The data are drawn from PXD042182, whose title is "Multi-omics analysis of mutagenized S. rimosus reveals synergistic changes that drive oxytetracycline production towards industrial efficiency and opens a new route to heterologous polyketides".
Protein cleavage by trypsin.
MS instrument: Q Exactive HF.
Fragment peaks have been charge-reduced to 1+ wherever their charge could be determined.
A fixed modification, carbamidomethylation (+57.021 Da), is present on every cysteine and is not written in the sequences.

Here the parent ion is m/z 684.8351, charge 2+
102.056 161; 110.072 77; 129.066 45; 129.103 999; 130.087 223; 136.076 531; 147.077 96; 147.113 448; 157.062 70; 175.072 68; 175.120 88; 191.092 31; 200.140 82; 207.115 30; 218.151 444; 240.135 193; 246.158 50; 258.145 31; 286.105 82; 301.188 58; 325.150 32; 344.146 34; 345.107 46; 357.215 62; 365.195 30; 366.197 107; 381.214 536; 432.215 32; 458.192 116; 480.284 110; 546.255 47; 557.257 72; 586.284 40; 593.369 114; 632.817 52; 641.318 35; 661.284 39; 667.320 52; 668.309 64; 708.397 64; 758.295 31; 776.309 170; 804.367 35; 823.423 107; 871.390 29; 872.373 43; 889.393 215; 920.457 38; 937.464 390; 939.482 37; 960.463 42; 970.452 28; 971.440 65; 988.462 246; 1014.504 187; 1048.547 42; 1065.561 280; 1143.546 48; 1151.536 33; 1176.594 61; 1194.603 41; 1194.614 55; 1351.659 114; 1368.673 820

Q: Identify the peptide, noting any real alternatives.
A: SSEKNDDLVYAK (confidence 99%)

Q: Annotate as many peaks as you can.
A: 102.056 [imm(E)]; 129.103 [y1-H2O]; 130.087 [y1-NH3]; 136.076 [imm(Y)]; 147.077 [a2]; 147.113 [y1]; 157.062 [b2-H2O]; 175.072 [b2]; 200.140 [y2-H2O]; 218.151 [y2]; 240.135 [internal EK-H2O]; 258.145 [internal EK]; 286.105 [b3-H2O]; 344.146 [internal DDL]; 345.107 [internal NDD]; 381.214 [y3]; 432.215 [b4]; 458.192 [internal NDDL]; 480.284 [y4]; 546.255 [b5]; 593.369 [y5]; 641.318 [y11^2]; 661.284 [b6]; 708.397 [y6]; 758.295 [b7-H2O]; 776.309 [b7]; 823.423 [y7]; 871.390 [b8-H2O]; 872.373 [b8-NH3]; 889.393 [b8]; 937.464 [y8]; 960.463 [a9]; 970.452 [b9-H2O]; 971.440 [b9-NH3]; 988.462 [b9]; 1065.561 [y9]; 1151.536 [b10]; 1176.594 [y10-H2O]; 1194.603 [y10]; 1368.673 [parent]